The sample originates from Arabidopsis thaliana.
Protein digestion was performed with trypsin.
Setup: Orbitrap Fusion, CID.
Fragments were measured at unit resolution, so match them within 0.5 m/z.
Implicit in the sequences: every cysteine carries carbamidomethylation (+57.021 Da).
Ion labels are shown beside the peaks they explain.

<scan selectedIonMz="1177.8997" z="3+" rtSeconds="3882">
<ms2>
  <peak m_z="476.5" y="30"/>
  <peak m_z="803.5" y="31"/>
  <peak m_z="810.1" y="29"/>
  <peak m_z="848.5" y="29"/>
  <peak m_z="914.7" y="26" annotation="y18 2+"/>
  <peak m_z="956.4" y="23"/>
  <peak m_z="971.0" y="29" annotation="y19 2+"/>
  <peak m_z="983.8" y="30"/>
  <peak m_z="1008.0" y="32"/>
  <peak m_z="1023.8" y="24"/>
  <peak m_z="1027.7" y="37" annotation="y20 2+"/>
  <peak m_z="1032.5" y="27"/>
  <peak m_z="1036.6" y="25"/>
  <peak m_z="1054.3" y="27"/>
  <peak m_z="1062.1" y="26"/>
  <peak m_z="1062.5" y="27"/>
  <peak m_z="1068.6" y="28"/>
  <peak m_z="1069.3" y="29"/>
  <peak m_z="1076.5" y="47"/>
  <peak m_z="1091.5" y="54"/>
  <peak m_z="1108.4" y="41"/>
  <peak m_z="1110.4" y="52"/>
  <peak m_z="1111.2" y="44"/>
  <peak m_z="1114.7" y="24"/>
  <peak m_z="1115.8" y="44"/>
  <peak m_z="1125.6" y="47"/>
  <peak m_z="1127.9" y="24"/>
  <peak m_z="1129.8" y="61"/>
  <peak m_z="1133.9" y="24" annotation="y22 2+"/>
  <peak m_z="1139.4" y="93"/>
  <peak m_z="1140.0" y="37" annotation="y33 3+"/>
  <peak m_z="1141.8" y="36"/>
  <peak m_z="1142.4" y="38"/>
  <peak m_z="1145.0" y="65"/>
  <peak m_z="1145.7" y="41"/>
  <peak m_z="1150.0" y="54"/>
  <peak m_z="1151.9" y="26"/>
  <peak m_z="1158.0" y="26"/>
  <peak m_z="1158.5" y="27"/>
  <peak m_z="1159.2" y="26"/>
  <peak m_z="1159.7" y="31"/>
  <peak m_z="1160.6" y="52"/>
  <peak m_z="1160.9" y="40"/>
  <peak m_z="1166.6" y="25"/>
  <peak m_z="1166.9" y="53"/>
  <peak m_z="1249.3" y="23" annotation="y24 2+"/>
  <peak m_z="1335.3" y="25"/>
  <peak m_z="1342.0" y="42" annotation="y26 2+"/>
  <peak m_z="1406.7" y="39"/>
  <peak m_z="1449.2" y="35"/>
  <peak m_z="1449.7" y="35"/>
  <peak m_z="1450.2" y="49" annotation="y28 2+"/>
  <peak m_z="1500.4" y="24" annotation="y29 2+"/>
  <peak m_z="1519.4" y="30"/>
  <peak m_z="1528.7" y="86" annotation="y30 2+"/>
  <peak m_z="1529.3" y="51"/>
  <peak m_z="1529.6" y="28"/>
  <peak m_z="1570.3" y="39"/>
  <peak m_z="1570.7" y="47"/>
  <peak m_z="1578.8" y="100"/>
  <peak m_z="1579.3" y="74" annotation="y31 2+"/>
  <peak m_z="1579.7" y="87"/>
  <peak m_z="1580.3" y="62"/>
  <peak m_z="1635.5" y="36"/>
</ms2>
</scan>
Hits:
1. NM[+15.9949]ITGTSQADCAVLIIDSTTGGFEAGISKDGQ[+0.9840]TR 0.50
2. another sequence or form 0.50
Neutral mass: 3530.677 Da